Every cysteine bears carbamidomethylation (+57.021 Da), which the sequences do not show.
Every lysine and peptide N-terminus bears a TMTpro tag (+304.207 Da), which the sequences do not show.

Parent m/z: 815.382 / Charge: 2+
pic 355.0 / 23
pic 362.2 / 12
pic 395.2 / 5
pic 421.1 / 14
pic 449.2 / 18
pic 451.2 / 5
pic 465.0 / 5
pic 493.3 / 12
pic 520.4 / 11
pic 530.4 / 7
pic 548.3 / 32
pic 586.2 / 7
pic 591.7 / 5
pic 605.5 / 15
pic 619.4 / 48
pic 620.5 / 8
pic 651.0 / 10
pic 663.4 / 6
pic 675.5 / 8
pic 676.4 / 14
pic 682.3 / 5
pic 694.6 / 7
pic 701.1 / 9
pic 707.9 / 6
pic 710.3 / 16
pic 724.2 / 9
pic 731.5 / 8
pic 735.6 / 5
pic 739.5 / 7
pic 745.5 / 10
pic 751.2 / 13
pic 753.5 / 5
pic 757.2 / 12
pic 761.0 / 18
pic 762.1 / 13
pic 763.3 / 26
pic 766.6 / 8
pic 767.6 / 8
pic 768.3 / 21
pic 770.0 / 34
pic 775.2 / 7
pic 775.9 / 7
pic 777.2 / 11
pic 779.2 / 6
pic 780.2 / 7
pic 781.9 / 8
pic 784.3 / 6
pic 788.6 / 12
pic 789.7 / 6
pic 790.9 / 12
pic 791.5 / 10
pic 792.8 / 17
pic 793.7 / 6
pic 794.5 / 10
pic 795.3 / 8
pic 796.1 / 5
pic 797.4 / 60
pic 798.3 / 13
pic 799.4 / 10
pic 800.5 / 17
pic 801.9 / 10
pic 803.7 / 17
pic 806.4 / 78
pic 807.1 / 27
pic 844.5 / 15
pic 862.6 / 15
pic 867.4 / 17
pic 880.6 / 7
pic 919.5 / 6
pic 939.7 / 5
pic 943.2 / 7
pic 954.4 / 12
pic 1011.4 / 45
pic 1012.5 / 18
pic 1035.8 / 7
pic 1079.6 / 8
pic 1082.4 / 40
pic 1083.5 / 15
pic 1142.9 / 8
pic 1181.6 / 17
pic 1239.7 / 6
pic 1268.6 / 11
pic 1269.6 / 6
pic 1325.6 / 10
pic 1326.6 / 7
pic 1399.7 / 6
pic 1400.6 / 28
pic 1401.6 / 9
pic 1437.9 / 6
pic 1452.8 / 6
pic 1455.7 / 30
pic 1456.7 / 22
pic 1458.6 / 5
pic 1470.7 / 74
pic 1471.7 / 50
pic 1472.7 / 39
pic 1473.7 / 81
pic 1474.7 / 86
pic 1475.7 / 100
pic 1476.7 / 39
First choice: GSVAGSVGCCSER (99%)
Mods: only the fixed ones
Formula: C57[13C]7H109N19[15N]2O24S2
Calculated mass: 1628.7571 Da
Bonds covered: 12 of 12
Neutral mass: 1628.749 Da
Stretches of unproven order: none
Fragment assignments:
362.2 → b1
449.2 → b2
520.4 → a3
530.4 → b3-H2O
548.3 → b3
619.4 → b4
620.5 → b4 isotope
676.4 → b5
751.2 → y6-NH3
763.3 → b6
768.3 → y6
806.4 → precursor-H2O++
844.5 → b7-H2O
862.6 → b7
867.4 → y7
919.5 → b8
954.4 → y8
1011.4 → y9
1012.5 → y9 isotope
1079.6 → b9
1082.4 → y10
1083.5 → y10 isotope
1181.6 → y11
1239.7 → b10
1268.6 → y12
1269.6 → y12 isotope
1326.6 → b11
1455.7 → b12
1456.7 → b12 isotope

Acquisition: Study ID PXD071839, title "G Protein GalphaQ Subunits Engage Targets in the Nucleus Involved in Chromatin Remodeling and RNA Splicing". The sample was obtained from Homo sapiens. Digestion of the proteins employed trypsin. The peptide ions were fragmented by CID; the mass spectrometer was Orbitrap Fusion. Fragment tolerance: 0.5 m/z.